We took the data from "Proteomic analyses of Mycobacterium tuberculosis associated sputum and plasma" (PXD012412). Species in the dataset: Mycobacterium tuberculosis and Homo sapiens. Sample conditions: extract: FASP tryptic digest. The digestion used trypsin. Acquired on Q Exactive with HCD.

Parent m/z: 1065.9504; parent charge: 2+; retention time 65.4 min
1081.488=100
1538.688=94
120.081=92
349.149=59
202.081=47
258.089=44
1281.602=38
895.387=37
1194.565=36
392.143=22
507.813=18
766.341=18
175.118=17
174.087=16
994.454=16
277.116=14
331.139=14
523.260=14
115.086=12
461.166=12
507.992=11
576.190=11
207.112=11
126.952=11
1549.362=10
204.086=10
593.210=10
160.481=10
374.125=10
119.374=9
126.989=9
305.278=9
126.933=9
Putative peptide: NSFEDPC(cam)SLSVENENYAR (prob. 0.99)
Modified residues: carbamidomethylation on C7; Elemental formula: C88H131N25O35S; Calculated monoisotopic mass: 2129.8960 Da; Mass error: -4.6 ppm; Cleavages seen: 11 of 17
Annotation:
y1	175.118
y4	523.260
y6	766.341
y7	895.387
y8	994.454
y9	1081.488
y10	1194.565
y11	1281.602
y13	1538.688
b2	202.081
b3	349.149
b3-18	331.139
b4-17	461.166
b5-17	576.190
a2	174.087
int. PC(cam)	258.089
int. FE	277.116
int. FED	392.143
imm(F)	120.081